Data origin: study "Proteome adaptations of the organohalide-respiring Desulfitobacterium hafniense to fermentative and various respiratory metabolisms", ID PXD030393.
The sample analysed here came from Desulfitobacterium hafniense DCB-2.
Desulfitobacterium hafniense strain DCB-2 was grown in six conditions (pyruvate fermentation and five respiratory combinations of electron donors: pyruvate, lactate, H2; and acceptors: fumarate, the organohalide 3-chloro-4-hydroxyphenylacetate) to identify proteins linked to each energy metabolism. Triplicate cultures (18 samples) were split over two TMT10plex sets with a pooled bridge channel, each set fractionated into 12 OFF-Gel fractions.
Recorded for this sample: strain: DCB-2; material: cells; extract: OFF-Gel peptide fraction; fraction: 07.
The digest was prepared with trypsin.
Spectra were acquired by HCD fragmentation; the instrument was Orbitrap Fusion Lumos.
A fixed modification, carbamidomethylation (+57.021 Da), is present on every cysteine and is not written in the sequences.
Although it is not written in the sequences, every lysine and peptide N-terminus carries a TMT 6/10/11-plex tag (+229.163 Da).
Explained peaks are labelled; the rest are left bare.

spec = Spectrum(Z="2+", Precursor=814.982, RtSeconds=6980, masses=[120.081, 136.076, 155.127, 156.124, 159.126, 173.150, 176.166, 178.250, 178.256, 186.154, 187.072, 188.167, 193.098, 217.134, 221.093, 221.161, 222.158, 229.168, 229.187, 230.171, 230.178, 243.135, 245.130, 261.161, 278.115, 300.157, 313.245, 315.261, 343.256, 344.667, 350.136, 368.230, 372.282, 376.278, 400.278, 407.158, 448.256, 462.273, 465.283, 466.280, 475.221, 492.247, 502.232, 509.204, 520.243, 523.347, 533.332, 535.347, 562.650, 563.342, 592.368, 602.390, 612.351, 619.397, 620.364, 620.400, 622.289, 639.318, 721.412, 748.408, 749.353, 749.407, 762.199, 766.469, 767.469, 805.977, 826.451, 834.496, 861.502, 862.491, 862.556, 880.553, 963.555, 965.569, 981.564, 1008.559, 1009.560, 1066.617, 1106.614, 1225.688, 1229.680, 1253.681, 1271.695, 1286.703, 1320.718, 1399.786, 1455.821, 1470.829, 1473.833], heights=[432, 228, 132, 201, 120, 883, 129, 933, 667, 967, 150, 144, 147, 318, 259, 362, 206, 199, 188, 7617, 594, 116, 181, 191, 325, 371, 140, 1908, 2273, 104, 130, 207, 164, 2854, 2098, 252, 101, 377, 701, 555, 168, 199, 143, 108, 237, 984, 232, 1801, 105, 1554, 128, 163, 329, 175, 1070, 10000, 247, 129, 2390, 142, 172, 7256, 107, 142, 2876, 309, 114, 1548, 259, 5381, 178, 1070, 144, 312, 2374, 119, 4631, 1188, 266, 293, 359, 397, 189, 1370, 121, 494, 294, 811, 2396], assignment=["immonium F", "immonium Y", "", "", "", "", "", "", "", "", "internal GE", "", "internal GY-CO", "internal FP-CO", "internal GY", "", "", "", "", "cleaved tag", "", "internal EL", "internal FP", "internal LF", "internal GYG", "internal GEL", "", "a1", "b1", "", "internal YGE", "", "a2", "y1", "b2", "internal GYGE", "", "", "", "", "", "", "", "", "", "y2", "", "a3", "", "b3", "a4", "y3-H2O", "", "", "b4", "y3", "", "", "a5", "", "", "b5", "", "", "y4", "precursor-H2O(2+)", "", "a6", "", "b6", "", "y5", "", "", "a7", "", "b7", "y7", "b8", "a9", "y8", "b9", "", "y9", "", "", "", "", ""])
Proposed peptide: LGYGELFPFK, probability 99%
PTMs: only the fixed ones; Monoisotopic mass: 1627.9380 Da; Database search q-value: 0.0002; Protein match: Nitrate reductase (napA, B8G227); Neutral mass: 1627.949 Da